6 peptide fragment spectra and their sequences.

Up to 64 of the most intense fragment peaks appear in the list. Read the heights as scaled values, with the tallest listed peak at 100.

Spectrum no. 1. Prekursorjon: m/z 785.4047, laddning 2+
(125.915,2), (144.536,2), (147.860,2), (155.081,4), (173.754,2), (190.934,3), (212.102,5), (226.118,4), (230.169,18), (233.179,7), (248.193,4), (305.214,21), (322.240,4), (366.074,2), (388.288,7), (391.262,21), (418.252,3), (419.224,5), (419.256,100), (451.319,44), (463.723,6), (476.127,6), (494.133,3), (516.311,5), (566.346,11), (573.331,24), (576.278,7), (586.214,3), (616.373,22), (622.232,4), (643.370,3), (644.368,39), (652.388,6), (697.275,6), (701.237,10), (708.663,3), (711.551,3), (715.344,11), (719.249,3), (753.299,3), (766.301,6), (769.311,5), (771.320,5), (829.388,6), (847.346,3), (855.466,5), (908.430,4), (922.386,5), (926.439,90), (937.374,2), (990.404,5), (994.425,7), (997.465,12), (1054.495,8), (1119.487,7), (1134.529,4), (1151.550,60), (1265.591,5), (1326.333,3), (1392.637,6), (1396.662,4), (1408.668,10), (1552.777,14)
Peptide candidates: {"[+304.2071]-NPGAPNC[+45.9877]DK[+304.2071]": "90%"}
Interpreted peaks: b1+ at 419.26; y5+ at 926.44; y8+ at 1151.55; y1+ at 451.32; b4+ at 644.37; b3+ at 573.33; a4+ at 616.37; whole tag at 305.21; a1+ at 391.26; y2+ at 566.35; y3+ at 715.34; y7+ at 1054.50; y8++ at 576.28; b8+ at 1119.49; y5++ at 463.72; PNC[+45.9877]D internal at 476.13; y4+ at 829.39; b6+ at 855.47; b2+ at 516.31; PN internal at 212.10; PG internal at 155.08; PGA internal at 226.12; y5-H2O+ at 908.43; y8-NH3+ at 1134.53; PGAPNC[+45.9877] internal at 586.21

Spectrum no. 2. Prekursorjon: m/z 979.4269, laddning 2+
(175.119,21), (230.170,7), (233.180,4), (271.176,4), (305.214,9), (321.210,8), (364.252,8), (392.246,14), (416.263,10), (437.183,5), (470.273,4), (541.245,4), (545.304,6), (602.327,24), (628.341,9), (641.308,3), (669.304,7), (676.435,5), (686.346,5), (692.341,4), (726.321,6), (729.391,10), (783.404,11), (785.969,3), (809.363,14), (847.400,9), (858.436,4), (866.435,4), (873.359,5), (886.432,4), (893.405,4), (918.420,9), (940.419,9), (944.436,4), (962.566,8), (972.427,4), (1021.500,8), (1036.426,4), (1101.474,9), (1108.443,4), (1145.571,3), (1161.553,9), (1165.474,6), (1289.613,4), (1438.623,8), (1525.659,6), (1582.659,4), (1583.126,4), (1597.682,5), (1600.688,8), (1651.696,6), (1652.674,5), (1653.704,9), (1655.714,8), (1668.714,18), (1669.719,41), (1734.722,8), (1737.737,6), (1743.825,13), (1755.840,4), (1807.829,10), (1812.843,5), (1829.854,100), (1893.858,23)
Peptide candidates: {"[+304.2071]-SC[+45.9877]QGM[+15.9949]YETM[+15.9949]EQLR": "90%"}
Interpreted peaks: y1+ at 175.12; b1+ at 392.25; b5-CH4SO+ at 809.36; y6-CH4SO+ at 729.39; y3+ at 416.26; b7-CH4SO+ at 1101.47; whole tag at 305.21; y5-CH4SO+ at 628.34; y8-CH4SO+ at 1021.50; a1+ at 364.25; b3+ at 669.30; y4+ at 545.30; b4+ at 726.32; b7+ at 1165.47; b5+ at 873.36; b2+ at 541.25; y7-CH4SO+ at 858.44; y2-NH3+ at 271.18; b6-CH4SO+ at 972.43; b6+ at 1036.43; y5+ at 692.34; a3+ at 641.31

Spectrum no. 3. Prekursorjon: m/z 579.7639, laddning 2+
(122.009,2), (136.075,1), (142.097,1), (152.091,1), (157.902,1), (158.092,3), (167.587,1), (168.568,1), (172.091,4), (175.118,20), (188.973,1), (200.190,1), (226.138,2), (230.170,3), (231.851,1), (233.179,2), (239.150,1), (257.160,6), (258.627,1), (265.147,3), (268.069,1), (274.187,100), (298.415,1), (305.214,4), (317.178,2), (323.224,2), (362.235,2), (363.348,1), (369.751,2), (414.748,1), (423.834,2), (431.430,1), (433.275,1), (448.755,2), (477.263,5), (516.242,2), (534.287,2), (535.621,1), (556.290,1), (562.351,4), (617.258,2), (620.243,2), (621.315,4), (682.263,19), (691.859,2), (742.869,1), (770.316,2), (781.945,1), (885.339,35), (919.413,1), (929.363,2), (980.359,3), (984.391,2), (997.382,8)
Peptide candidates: {"[+304.2071]-GDGSC[+45.9877]DVR": "90%"}
Interpreted peaks: y2+ at 274.19; b6+ at 885.34; y1+ at 175.12; y6+ at 682.26; y2-NH3+ at 257.16; b2+ at 477.26; b4+ at 621.32; whole tag at 305.21; y1-NH3+ at 158.09; b1+ at 362.24; b5+ at 770.32; b3+ at 534.29

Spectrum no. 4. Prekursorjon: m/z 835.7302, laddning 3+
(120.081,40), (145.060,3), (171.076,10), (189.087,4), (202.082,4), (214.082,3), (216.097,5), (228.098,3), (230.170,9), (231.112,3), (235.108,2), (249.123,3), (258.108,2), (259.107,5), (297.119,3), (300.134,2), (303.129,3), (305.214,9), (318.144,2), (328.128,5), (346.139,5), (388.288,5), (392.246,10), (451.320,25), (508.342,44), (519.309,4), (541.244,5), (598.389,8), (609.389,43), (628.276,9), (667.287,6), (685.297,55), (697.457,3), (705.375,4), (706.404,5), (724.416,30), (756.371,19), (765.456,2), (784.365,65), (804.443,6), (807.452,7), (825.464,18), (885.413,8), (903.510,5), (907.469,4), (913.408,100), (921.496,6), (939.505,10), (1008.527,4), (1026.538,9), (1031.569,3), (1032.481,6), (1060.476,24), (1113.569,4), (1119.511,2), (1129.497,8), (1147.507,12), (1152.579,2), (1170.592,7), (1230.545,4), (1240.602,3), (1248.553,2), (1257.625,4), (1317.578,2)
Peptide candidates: {"[+304.2071]-SC[+45.9877]SGVEFSTSGSSNTDTGK[+304.2071]": "90%"}
Interpreted peaks: b6+ at 913.41; b5+ at 784.37; b4+ at 685.30; y2+ at 508.34; y3+ at 609.39; Imm-F at 120.08; y4+ at 724.42; y1+ at 451.32; b7+ at 1060.48; a5+ at 756.37; y5+ at 825.46; b8+ at 1147.51; b1+ at 392.25; y6+ at 939.51; ST-H2O internal at 171.08; whole tag at 305.21; y7+ at 1026.54; b3+ at 628.28; b8-H2O+ at 1129.50; a6+ at 885.41; y9+ at 1170.59; y5-H2O+ at 807.45; b4-H2O+ at 667.29; a7+ at 1032.48; y6-H2O+ at 921.50; y4-H2O+ at 706.40; b2+ at 541.24; NT internal at 216.10; b9-H2O+ at 1230.55; y7-H2O+ at 1008.53; y10+ at 1257.63; y8+ at 1113.57; ST internal at 189.09; SN internal at 202.08; y10-NH3+ at 1240.60; SG internal at 145.06; SNT internal at 303.13; b10-H2O+ at 1317.58; a8+ at 1119.51; FS internal at 235.11; y9-H2O+ at 1152.58; b9+ at 1248.55

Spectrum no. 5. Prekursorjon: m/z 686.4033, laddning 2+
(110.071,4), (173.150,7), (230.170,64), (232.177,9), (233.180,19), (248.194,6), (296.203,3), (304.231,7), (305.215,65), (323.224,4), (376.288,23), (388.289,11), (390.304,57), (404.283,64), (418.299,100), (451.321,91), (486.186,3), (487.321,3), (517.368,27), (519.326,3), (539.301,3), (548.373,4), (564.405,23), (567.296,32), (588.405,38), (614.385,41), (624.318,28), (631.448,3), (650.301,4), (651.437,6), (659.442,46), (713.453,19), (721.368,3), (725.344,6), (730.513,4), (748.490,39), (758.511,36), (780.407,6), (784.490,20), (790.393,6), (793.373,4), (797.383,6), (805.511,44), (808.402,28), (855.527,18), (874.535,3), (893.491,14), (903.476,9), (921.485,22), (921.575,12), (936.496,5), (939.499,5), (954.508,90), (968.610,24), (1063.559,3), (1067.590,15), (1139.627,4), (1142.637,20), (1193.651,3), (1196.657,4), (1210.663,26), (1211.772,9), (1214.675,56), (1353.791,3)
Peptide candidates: {"[+304.2071]-IC[+45.9877]GPSLK[+304.2071]": "90%"}
Interpreted peaks: b1+ at 418.30; y1+ at 451.32; y6+ at 954.51; whole tag at 305.22; a1+ at 390.30; y5+ at 805.51; y4+ at 748.49; b2+ at 567.30; b5+ at 808.40; b3+ at 624.32; y2+ at 564.41; b6+ at 921.49; a6+ at 893.49; b6-H2O+ at 903.48; y3+ at 651.44; a5+ at 780.41; b5-H2O+ at 790.39; y6-H2O+ at 936.50; a2+ at 539.30; b4+ at 721.37

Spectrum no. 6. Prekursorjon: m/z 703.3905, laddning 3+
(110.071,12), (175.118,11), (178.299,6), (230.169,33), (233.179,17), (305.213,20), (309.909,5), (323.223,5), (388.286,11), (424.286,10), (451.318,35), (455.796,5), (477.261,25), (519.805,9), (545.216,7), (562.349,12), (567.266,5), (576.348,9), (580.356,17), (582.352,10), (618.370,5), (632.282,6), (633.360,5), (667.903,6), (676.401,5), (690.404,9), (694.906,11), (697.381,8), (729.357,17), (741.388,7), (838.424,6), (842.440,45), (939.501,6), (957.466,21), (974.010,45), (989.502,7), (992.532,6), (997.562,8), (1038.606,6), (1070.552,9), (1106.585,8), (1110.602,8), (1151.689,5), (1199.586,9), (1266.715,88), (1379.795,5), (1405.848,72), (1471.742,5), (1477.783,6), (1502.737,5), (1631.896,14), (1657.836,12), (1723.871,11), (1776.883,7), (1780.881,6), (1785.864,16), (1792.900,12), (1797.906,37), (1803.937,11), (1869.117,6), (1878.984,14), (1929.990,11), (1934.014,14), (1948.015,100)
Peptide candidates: {"[+304.2071]-GDK[+304.2071]ELDLC[+45.9877]EK[+304.2071]": "90%"}
Interpreted peaks: b6+ at 1266.72; y4+ at 842.44; y1+ at 451.32; b2+ at 477.26; y5+ at 957.47; whole tag at 305.21; y2+ at 580.36; y3+ at 729.36; y8+ at 1631.90; y2-H2O+ at 562.35; b9+ at 1657.84; b7++ at 690.40; y6+ at 1070.55; b4++ at 519.81; y7+ at 1199.59; b5++ at 576.35; p-H2O+++ at 697.38; b4+ at 1038.61; b5+ at 1151.69; b7+ at 1379.80

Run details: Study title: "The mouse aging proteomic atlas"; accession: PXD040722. The sample was prepared from Mus musculus. The peptides result from digestion with trypsin. The measurements were made on Orbitrap Fusion Lumos.